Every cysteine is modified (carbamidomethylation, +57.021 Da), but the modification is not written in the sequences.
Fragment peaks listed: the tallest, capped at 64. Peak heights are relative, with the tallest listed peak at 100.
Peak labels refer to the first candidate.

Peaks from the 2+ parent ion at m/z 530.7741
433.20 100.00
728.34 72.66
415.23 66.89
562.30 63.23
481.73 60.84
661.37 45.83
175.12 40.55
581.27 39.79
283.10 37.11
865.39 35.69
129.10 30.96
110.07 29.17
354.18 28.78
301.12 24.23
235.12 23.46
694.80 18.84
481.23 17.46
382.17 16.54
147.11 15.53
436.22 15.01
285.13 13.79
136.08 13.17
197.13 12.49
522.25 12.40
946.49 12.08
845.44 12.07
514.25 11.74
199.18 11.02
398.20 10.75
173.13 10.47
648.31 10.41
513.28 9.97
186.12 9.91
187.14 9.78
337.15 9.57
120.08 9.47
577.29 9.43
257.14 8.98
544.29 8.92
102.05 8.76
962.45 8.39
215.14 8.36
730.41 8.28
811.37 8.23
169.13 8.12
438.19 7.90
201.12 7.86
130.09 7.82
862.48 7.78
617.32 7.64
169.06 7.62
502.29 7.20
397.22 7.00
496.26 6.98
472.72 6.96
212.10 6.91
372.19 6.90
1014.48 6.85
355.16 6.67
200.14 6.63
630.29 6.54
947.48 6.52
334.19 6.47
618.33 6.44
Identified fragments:
102.05 a1
120.08 Imm-F
129.10 y1-H2O
130.09 y1-NH3
147.11 y1
169.06 b2-H2O
186.12 y2-H2O
283.10 b3-H2O
301.12 b3
382.17 b4-H2O
397.22 y4-H2O
398.20 y4-NH3
415.23 y4
562.30 y5
661.37 y6
Proposed sequence: EGNVVFPNGK (prob. 0.99)
PTMs: none; Chemical formula: C47H73N13O15; Monoisotopic mass: 1059.5349 Da; Matched intensity: 31%; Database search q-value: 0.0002; Protein: Uncharacterized protein (VC_1158, Q9KSU8); Protein positions: 396-405; Species: Vibrio cholerae; Measured neutral mass: 1059.534 Da; Order not fixed by the main ion series: E1-N3, P7-G9

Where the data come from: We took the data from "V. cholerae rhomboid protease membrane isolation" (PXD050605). The origin of the sample is Vibrio cholerae O1 biovar El Tor str. N16961. Recorded for this sample: strain: N16961; material: membrane fraction; fraction: gel band 10. Peptides were generated by digestion with trypsin. Acquired on Orbitrap Fusion Lumos.